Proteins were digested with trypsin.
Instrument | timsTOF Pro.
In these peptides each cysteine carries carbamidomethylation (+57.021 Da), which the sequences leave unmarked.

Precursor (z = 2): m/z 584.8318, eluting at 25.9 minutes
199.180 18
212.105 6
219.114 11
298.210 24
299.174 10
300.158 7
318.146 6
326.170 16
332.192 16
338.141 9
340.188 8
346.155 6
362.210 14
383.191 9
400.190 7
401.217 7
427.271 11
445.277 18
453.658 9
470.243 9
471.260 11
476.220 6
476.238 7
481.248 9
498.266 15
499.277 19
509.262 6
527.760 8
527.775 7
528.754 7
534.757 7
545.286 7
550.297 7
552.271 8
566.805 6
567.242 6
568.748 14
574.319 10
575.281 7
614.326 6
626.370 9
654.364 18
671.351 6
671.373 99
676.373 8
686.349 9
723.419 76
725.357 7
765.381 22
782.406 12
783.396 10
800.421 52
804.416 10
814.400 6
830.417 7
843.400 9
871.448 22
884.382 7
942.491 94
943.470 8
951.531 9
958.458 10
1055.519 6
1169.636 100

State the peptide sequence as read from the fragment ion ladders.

Precursor (2+) at m/z 584.8318: neutral mass 1167.649 Da.

y series, C-terminal residue first, counted from water plus a proton (19.018):
y? 445.277: +426.259 = unidentified residues
y? 574.319: +129.042 = E
y? 671.373: +97.054 = P
y? 800.421: +129.048 = E
y? 871.448: +71.027 = A
y? 942.491: +71.043 = A
Last y ion to MH+: 226.17 = perhaps L/I + L/I

b ladder (N-terminus first), start = proton (1.007):
b? 298.210: +297.203 = unidentified residues
b? 951.531: +653.321 = unidentified residues
Interval from the last b ion to the full peptide (MH+ less H2O): 199.11 = a gap that could be A + K, or A + Q

Across the two ladders, b 951.531 to the complement of y 445.277: 227.14 = a gap that could be A + R, or K + V, or L/I + N, or Q + V

Sequence with mass gaps: [226.17]AAEPE[227.14][199.11].

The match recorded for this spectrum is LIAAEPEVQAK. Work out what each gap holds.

226.17 = LI (calculated 226.168)
227.14 = VQ (calculated 227.127)
199.11 = AK (calculated 199.132)
The whole peptide comes to 1167.650 Da, against 1167.649 measured.

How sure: very high
Fragment ions:
m/z 199.180: a2
m/z 298.210: b3
m/z 299.174: int VQA
m/z 326.170: int PEV
m/z 445.277: y4
m/z 574.319: y5
m/z 671.373: y6
m/z 782.406: y7-H2O
m/z 783.396: y7-NH3
m/z 800.421: y7
m/z 871.448: y8
m/z 942.491: y9
m/z 951.531: b9